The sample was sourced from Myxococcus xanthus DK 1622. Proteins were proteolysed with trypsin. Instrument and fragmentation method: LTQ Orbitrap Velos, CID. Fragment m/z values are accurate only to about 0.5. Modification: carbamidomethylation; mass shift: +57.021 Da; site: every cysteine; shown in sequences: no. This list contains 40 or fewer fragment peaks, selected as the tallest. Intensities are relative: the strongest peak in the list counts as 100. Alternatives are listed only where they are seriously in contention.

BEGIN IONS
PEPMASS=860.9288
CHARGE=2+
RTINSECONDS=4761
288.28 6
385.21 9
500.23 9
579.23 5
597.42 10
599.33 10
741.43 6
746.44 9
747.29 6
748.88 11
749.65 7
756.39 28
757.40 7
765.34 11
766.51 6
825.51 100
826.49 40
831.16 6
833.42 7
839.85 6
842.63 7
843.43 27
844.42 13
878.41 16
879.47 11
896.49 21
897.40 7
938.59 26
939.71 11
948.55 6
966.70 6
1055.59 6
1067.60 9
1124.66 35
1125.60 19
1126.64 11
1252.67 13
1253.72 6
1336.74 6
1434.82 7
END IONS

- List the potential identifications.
  FGTYQGELPEVDLPR (almost certain, 99%)

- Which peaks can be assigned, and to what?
  b3-H2O (288.28) | y3 (385.21) | y4 (500.23) | b5-H2O (579.23) | b5 (597.42) | y5 (599.33) | b7-H2O (765.34) | b7-H2O 13C (766.51) | y7 (825.51) | y7 13C (826.49) | b8-H2O (878.41) | b8 (896.49) | b8 13C (897.40) | y8 (938.59) | y8 13C (939.71) | y9 (1067.60) | y10 (1124.66) | y10 13C (1125.60) | y11 (1252.67) | y11 13C (1253.72) | b12 (1336.74)